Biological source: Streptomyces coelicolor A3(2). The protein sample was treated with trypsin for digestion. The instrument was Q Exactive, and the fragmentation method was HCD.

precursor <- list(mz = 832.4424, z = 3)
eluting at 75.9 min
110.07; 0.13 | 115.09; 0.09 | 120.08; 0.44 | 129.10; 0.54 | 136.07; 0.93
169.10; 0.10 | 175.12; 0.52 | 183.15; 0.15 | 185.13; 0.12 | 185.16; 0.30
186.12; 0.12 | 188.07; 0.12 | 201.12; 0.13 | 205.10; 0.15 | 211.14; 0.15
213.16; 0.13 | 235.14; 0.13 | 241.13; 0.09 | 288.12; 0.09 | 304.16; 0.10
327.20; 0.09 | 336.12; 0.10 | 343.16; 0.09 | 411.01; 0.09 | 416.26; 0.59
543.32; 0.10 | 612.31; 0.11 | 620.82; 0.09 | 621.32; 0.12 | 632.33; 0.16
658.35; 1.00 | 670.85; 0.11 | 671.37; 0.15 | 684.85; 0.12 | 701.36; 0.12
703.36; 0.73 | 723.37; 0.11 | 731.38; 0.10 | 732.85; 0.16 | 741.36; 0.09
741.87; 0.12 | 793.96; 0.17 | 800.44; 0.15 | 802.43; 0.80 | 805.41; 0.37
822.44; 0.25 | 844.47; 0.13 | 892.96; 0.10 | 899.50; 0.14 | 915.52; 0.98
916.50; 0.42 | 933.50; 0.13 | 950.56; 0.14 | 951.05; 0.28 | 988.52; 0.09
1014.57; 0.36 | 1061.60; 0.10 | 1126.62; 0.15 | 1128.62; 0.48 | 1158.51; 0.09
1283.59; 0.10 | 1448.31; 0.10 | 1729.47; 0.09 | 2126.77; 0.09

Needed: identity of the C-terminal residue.
Arginine, i.e. R.

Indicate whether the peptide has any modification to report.
No modification to report.

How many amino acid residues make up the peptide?
It contains 23 residues.

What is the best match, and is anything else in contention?
TRTLADFKDGYVNVLVATDVAAR [0.99]

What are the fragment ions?
658.35 b6; 915.52 y9; 136.07 Imm-Y; 802.43 y8; 703.36 y7; 416.26 y4; 175.12 y1; 1128.62 y11; 120.08 Imm-F; 805.41 b7; 1014.57 y10; 185.16 internal-VL-CO; 632.33 y6; 732.85 b13-NH3(2+); 933.50 b8; 213.16 internal-VL; 185.13 internal-LA; 741.87 b13(2+) isotope; 543.32 b5; 336.12 internal-DGY; 741.36 b13(2+); 288.12 internal-ATD; 327.20 internal-NVL; 241.13 b2-NH3

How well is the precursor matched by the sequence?
m/z calculated: 832.4466. Resulting error: -5.1 ppm.

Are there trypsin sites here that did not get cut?
Cleavage did not occur after R2 and K8; the total is 2.